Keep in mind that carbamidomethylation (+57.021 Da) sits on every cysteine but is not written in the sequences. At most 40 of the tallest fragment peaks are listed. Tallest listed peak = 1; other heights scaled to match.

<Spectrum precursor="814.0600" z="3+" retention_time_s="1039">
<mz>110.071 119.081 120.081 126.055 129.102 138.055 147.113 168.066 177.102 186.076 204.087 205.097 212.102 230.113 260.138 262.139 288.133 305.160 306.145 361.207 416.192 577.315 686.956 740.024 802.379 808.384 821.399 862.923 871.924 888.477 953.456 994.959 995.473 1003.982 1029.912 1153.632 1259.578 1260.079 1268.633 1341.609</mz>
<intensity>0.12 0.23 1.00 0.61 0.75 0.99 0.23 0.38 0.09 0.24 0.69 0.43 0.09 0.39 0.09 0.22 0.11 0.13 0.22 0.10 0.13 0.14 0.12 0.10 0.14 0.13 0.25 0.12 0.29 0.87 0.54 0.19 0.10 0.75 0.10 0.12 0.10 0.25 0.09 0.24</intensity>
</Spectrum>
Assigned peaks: y1 +K (147.11); y2 +D (262.14); y3 +V (361.21); y8 (888.48); y10 +HK (1153.63); y10^2 (577.32); y14^2 (821.40); y15^2 +T (871.92); y16^2 +Y (953.46); y17^2 +T (1003.98); b2 +FG (205.10); b3 +T (306.15); y1-H2O (129.10); y15-H2O^2 (862.92); y17-NH3^2 (995.47); b3-H2O (288.13); b4-H2O (416.19); a2 (177.10); p-NH3^3 (808.38); internal-TQ-H2O (212.10); internal-TQ (230.11); immonium H (110.07); immonium F (120.08)
Putative peptide: FGTQTYTCNVDHKPSNTKVDK, probability 99%
Mods: only the fixed ones | Molecular formula: C104H162N30O36S | Calculated monoisotopic mass: 2439.1489 Da | Error: +3.8 ppm | Share of listed intensity explained: 61% | Backbone bonds with an ion: 11 of 20 | Source protein: Immunoglobulin heavy constant gamma 2 (IGHG2, P01859) | Taxon: Homo sapiens | Order taken from the database: F1-G2, C8-D11, H12-K13, P14-K18

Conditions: The biological material was derived from Homo sapiens. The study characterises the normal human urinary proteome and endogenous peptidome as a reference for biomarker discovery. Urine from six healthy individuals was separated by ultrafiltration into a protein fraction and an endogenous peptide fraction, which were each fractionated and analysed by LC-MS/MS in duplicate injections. MS/MS fragmentation: HCD.